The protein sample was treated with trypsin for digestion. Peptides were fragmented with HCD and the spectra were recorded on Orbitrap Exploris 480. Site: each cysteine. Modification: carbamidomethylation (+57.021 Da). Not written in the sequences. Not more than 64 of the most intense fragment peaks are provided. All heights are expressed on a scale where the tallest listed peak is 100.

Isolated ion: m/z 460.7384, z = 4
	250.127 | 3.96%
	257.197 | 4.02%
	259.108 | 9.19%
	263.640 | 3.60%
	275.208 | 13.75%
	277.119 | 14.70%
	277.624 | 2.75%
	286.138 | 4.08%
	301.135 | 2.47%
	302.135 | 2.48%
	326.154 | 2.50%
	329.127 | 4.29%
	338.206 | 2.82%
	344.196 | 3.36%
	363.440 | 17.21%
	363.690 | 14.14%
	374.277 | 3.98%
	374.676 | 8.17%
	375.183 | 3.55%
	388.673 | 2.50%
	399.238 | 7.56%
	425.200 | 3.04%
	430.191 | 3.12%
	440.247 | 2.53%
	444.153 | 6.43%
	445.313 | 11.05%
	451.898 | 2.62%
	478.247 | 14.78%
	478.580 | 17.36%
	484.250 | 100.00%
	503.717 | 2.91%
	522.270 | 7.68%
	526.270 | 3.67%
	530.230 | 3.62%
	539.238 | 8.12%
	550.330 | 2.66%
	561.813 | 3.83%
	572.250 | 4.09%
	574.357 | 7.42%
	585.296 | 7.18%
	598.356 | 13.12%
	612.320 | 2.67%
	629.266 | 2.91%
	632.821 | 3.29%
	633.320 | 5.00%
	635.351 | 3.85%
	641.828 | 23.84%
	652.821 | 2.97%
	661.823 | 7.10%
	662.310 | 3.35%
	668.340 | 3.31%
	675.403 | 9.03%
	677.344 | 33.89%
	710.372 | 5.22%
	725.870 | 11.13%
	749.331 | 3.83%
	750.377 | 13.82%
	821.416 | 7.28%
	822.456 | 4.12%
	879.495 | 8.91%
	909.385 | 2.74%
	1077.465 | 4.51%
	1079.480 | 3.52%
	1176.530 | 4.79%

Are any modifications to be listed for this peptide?
No, there is none to report.

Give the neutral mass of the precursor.
The value is 1838.924 Da, the product of (m/z − 1.00728) and 4.

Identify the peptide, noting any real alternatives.
EFIPACDKGFTEAVKK - 99%

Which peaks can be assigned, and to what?
- 257.197: y_2-H2O
- 259.108: b_2-H2O
- 275.208: y_2
- 277.119: b_2
- 302.135: int. TEA
- 329.127: int. PAC
- 338.206: y_6^2+
- 363.440: y_13^4+
- 363.690: y_13^4+ M+1
- 374.277: y_3
- 440.247: y_8^2+
- 444.153: int. PACD
- 445.313: y_4
- 451.898: y_12^3+
- 484.250: y_13^3+
- 561.813: y_10^2+
- 572.250: int. PACDK
- 574.357: y_5
- 632.821: y_11-H2O^2+
- 633.320: y_11-NH3^2+
- 641.828: y_11^2+
- 668.340: y_12-H2O^2+
- 675.403: y_6
- 677.344: y_12^2+
- 725.870: y_13^2+
- 879.495: y_8